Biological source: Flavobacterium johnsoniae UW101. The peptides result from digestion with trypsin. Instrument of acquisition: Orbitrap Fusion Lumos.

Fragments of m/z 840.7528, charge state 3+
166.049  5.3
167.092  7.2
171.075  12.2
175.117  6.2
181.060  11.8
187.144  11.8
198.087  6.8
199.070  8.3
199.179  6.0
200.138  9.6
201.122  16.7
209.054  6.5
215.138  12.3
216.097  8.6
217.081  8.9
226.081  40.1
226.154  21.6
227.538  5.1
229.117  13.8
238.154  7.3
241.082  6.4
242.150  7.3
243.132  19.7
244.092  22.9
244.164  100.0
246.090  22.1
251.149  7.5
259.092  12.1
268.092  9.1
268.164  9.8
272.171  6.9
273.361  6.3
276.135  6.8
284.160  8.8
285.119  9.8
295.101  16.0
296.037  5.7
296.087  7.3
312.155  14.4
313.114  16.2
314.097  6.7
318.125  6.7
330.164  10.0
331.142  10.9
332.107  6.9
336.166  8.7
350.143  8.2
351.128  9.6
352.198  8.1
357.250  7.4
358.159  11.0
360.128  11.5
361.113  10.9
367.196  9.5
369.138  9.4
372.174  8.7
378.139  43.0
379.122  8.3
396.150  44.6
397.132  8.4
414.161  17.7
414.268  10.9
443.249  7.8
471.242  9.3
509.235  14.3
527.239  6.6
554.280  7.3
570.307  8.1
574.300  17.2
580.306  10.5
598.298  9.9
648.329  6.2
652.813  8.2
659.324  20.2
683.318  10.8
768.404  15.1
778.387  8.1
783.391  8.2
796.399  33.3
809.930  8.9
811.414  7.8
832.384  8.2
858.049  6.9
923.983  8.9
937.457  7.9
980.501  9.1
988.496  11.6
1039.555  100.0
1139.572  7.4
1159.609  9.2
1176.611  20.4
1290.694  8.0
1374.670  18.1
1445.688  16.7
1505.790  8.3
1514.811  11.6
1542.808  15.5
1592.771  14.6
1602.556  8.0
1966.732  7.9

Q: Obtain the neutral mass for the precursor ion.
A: It is 2519.237 Da, since (m/z − 1.00728) × 3 gives that value.

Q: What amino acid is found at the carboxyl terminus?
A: Lysine, i.e. K.

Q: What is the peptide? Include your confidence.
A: ENSTLEEVIDTLHPTPAVC[Carbamidomethyl]GLPK
Match confidence: almost certain

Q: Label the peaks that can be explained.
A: 216.097: a2+, 226.081: b2-H2O+, 226.154: y2-H2O+, 244.092: b2+, 244.164: y2+, 268.164: internal PAV, 312.155: internal IDT-H2O, 313.114: b3-H2O+, 314.097: b3-NH3+, 330.164: internal IDT, 331.142: internal AVC[Carbamidomethyl], 336.166: internal HPT, 352.198: internal TLH, 357.250: y3+, 358.159: internal EEV, 367.196: internal PTPA, 372.174: internal LEE, 414.161: b4-H2O+, 414.268: y4+, 443.249: internal IDTL, 471.242: internal LEEV, 527.239: b5-H2O+, 574.300: y5+, 580.306: y11-NH3++, 598.298: internal PAVC[Carbamidomethyl]GL, 809.930: y15++, 923.983: y17++, 988.496: y18++, 1039.555: y10+, 1176.611: y11+, 1505.790: y14+